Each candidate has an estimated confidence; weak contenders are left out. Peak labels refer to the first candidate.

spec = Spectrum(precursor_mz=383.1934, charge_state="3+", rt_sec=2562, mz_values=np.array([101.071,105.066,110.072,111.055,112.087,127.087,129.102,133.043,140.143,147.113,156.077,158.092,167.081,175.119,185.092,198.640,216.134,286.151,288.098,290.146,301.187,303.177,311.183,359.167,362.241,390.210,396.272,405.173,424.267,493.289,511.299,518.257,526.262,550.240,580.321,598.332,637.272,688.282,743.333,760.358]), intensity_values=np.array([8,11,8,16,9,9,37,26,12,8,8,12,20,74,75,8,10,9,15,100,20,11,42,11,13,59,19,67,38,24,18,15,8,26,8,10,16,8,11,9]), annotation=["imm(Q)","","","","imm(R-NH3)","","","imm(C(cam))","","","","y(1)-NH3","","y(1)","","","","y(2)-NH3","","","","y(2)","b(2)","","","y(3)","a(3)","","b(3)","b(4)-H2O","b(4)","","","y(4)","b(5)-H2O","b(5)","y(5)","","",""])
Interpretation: [+57.0215]-RPISSC[+57.0215]SQR
Certainty: more likely than not
Other contenders: none found
Precursor neutral mass: 1146.558 Da

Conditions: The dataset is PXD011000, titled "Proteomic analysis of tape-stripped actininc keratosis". The biological material was derived from Homo sapiens. Recorded for this sample: material: skin stratum corneum (tape strip); clinical group: normal skin. Proteolysis was carried out with trypsin. Measured on Q Exactive (HCD).